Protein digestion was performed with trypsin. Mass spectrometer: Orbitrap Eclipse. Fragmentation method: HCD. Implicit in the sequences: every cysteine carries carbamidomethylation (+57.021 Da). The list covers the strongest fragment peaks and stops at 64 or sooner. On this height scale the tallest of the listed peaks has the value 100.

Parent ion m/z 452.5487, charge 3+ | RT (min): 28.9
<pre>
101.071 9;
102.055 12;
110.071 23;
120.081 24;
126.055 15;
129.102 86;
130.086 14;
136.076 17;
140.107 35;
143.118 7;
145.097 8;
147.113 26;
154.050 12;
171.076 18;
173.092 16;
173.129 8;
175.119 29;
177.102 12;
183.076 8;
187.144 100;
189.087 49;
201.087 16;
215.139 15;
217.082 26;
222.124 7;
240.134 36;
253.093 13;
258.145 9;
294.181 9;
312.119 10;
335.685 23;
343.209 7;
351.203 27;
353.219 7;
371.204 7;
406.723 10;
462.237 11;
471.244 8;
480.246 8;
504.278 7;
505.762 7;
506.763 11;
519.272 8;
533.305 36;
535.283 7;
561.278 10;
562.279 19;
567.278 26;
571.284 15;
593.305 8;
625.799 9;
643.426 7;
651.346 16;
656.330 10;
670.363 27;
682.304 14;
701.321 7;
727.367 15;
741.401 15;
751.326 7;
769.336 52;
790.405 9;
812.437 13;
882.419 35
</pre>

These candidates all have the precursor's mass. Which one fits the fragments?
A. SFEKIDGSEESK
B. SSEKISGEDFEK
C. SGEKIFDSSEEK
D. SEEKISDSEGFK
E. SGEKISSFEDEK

Pick D, SEEKISDSEGFK. b and y ions matched to peaks: 2 for A, 1 for B, 2 for C, 10 for D and 2 for E.

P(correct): 0.99
Peak identities:
- imm E, 102.055
- imm F, 120.081
- y1-H2O+, 129.102
- y1-NH3+, 130.086
- y1+, 147.113
- a2+, 189.087
- b2+, 217.082
- y2+, 294.181
- y3+, 351.203
- y4-H2O+, 462.237
- y4+, 480.246
- y9++, 505.762
- y10-H2O++, 561.278
- y5+, 567.278
- y11-H2O++, 625.799
- b6-H2O+, 656.330
- y6+, 682.304
- y7-H2O+, 751.326
- y7+, 769.336
- y8+, 882.419
Apparently also in the isolation window: TIEAEAAHGTVTR, charge 3, m/z 452.57; its peaks: y1+ 175.119, b2+ 215.139, y5+ 533.305, y6+ 670.363, y7+ 741.401, y8+ 812.437